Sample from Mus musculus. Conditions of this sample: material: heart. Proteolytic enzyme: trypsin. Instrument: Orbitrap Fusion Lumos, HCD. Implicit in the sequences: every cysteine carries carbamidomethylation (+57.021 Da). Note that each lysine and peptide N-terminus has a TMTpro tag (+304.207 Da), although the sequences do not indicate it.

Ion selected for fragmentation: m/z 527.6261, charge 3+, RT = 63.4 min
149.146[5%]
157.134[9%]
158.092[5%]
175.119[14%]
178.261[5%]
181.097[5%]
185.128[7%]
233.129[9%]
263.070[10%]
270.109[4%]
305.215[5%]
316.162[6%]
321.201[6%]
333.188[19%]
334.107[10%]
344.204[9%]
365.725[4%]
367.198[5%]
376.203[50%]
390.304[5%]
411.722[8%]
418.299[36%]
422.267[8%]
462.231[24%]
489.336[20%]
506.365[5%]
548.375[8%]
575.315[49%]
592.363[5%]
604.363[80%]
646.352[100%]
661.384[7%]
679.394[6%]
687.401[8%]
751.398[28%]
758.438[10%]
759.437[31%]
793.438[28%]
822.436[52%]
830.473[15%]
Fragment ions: 157.134: int(AL-CO), 158.092: y1-NH3+, 175.119: y1+, 185.128: int(AL), 263.070: int(DM(+15.99)), 305.215: cleaved tag, 316.162: y3-NH3+, 333.188: y3+, 334.107: int(ADM(+15.99)), 390.304: a1+, 418.299: b1+, 462.231: y4+, 489.336: b2+, 575.315: y5+, 604.363: b3+, 646.352: y6+, 687.401: b4-CH4SO+, 751.398: b4+, 758.438: b5-CH4SO+, 759.437: y7+, 822.436: b5+, 830.473: y8+
Leading candidate: LADM(+15.99)ALALESAR [0.99]
Modifications: oxidation on M4 | Calculated monoisotopic mass: 1579.8564 Da | Precursor error: +0.0 ppm | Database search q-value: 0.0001 | Source protein: Short-chain specific acyl-CoA dehydrogenase, mitochondrial (Acads, Q07417)